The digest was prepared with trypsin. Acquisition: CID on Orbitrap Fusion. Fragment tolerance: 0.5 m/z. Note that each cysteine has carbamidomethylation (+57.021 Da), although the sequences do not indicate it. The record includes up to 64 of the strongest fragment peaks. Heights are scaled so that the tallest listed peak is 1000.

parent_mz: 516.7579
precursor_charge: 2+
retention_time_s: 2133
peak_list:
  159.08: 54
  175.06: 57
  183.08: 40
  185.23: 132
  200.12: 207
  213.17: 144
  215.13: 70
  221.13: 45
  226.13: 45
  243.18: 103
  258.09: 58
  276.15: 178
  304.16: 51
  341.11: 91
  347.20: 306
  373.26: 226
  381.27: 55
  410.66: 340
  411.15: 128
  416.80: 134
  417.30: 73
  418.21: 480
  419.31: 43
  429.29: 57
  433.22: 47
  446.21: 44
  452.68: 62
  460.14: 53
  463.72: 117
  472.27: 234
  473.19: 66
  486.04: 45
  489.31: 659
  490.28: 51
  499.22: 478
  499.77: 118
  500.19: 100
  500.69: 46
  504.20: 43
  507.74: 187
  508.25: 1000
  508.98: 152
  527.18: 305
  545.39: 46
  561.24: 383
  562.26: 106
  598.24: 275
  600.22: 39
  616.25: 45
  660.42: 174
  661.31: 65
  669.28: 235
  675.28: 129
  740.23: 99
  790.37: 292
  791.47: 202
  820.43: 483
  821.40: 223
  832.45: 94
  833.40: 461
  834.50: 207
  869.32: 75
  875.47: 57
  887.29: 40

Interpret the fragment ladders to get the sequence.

The neutral mass is 1031.501 Da for the 2+ precursor at m/z 516.7579.

We read the y series from the C-terminus, starting from water plus a proton (19.018):
y1 175.06: +156.04 = R
y2 304.16: +129.10 = E
y3 433.22: +129.06 = E
y4 504.20: +70.98 = A
y5 561.24: +57.04 = G
y6 660.42: +99.18 = V
y7 820.43: +160.01 = C(+57.02)
MH+ - last y ion: 212.08 = possibly D + P, or L/I + V (order not shown)

b series | from N-terminus | start H+ (1.007):
b2 213.17: +212.16 = possibly D + P, or L/I + V (order not shown)
b3 373.26: +160.09 = C(+57.02)
b4 472.27: +99.01 = V
b? 600.22: +127.95 = possibly K/Q, or A + G (order not shown)
Mass difference, last b ion to MH+ minus H2O: 414.28 = an unread stretch

Putting the steps together: [212.16]CVGAEER. This is not a full sequence.

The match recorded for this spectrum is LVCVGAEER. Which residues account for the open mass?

212.16 Da is LV, whose residues add up to 212.152.
Its calculated mass is 1031.507 Da, and the precursor gives 1031.501.

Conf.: 99%
Explained peaks:
mz,ion
508.25,p-H2O++
820.43,y7+
561.24,y5+
410.66,y7++
472.27,b4+
373.26,b3+
821.40,y7+ 13C
660.42,y6+
213.17,b2+
185.23,a2+
562.26,y5+ 13C
473.19,b4+ 13C
661.31,y6+ 13C
175.06,y1+
304.16,y2+
433.22,y3+
504.20,y4+
600.22,b6+